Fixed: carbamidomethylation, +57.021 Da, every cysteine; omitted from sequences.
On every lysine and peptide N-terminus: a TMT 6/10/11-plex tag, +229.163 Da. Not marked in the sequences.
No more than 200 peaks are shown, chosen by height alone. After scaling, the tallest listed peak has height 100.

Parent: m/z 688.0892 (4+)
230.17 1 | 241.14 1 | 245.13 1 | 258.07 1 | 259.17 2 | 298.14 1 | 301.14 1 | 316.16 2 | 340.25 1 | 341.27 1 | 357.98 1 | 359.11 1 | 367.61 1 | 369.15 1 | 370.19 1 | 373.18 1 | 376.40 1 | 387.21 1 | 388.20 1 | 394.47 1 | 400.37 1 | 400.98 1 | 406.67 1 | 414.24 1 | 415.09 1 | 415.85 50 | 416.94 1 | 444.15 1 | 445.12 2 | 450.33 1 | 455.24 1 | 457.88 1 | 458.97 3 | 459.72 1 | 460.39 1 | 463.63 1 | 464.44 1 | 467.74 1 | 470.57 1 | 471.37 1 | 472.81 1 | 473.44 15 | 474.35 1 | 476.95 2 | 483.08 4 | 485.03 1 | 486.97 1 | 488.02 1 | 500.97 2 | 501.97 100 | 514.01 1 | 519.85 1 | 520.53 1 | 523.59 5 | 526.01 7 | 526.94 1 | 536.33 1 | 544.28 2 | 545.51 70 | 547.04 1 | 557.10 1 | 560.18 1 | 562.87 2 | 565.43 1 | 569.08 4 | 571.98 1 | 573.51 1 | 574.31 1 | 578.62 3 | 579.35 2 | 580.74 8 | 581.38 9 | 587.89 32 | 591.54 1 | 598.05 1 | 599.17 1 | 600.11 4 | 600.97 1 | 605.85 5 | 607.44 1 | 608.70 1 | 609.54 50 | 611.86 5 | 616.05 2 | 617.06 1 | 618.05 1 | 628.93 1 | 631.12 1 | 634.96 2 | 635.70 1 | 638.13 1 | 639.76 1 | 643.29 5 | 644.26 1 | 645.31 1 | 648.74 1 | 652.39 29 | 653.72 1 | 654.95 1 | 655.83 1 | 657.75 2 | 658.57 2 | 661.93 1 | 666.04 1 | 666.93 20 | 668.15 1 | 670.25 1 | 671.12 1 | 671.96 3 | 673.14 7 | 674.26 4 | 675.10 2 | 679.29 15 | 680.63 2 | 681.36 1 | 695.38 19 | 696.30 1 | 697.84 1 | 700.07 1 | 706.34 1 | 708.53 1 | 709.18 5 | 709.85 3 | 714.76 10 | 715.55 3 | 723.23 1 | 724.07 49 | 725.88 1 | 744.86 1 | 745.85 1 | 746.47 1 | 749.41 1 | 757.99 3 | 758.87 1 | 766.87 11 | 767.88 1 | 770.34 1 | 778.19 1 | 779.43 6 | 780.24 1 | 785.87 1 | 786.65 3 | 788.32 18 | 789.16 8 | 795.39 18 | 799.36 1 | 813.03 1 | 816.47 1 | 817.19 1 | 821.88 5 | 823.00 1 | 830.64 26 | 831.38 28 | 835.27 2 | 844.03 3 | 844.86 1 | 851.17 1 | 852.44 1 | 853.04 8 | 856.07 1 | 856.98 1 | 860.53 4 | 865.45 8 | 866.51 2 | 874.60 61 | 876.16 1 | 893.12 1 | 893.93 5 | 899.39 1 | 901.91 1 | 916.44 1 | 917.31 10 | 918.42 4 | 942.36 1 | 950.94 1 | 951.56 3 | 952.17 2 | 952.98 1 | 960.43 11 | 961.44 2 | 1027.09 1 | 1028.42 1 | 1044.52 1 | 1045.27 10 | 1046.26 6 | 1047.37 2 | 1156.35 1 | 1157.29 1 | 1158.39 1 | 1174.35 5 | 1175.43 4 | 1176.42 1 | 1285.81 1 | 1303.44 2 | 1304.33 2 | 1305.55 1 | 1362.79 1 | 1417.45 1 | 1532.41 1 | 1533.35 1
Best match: ANEEDEQEEGGDGASGDPKK
Match probability: 99%
Alternatives: none in contention
Chemical formula: C104[13C]12H184N27[15N]3O46; Calculated mass: 2748.3295 Da; Cleavages seen: 13 of 19; Protein match: 28 kDa heat- and acid-stable phosphoprotein (Pdap1, Q3UHX2); Residues: 34-53; Protein's organism: Mus musculus
Assigned peaks: [(830.64, "y3"), (415.85, "y3 2+"), (473.44, "y4 2+"), (501.97, "y5 2+"), (545.51, "y6 2+"), (580.74, "y7 2+"), (609.54, "y8 2+"), (666.93, "y9 2+"), (695.38, "y10 2+"), (724.07, "y11 2+"), (483.08, "y11 3+"), (853.04, "y13 2+"), (569.08, "y13 3+"), (673.14, "b4"), (917.31, "b6"), (1045.27, "b7"), (1174.35, "b8"), (587.89, "b8 2+"), (1303.44, "b9"), (652.39, "b9 2+"), (709.18, "b11 2+"), (766.87, "b12 2+"), (795.39, "b13 2+"), (874.60, "b15 2+"), (960.43, "b17 2+"), (714.76, "y11-H2O 2+"), (844.03, "y13-H2O 2+"), (671.96, "b10-H2O 2+"), (821.88, "b14-H2O 2+"), (865.45, "b15-H2O 2+"), (893.93, "b16-H2O 2+"), (951.56, "b17-H2O 2+"), (788.32, "b5 or y12 2+"), (674.26, "b4 M+1"), (918.42, "b6 M+1"), (1046.26, "b7 M+1"), (1175.43, "b8 M+1"), (1304.33, "b9 M+1")]

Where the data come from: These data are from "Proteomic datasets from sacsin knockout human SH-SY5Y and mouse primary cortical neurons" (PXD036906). The specimen is from Mus musculus. For digestion, trypsin was used. Fragmented by CID. Fragment tolerance: 0.5 m/z.